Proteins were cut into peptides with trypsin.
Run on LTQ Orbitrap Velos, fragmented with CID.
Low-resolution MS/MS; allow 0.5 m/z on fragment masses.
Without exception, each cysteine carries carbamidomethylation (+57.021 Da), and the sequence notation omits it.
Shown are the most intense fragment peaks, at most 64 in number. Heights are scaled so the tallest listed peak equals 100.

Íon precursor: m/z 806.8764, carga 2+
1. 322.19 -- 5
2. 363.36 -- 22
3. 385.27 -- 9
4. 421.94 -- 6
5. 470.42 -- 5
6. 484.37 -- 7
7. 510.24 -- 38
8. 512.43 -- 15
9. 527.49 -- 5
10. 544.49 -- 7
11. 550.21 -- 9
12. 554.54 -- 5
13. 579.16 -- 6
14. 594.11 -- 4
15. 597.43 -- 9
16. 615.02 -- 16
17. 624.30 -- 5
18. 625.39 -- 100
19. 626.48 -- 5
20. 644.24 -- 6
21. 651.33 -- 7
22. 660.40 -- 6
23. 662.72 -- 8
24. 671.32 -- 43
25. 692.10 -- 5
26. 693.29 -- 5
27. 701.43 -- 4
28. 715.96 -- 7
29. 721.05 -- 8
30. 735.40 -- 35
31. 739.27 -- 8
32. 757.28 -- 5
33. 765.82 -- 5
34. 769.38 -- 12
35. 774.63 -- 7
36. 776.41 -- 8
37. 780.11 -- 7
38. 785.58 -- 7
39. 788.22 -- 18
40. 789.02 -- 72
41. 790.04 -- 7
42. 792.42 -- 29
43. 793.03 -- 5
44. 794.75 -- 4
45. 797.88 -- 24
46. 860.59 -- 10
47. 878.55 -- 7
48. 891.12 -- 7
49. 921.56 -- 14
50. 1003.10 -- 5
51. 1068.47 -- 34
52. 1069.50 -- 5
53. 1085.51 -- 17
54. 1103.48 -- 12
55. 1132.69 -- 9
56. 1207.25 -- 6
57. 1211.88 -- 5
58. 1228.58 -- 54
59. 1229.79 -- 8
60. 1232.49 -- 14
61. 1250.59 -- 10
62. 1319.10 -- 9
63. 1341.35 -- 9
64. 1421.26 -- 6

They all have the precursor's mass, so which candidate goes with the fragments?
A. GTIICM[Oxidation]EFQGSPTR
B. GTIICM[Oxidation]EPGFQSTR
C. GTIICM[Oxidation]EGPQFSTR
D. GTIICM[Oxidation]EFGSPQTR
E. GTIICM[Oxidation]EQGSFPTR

Candidate C, GTIICM[Oxidation]EGPQFSTR. b and y ions matched to peaks: 9 for A, 11 for B, 15 for C, 9 for D and 9 for E.

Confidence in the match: 99%
Marked peaks:
y(3) +STR	363.36
y(4) +F	510.24
y(6) +PQ	735.40
y(7) +G	792.42
y(8) +E	921.56
y(9) +M[Oxidation]	1068.47
y(10) +C	1228.58
y(10)(2+)	615.02
y(11)(2+) +I	671.32
b(4)	385.27
b(10)	1103.48
b(11) +F	1250.59
y(13)-18(2+)	769.38
b(10)-18	1085.51
b(11)-18	1232.49
precursor-18(2+)	797.88
y(9) isotope	1069.50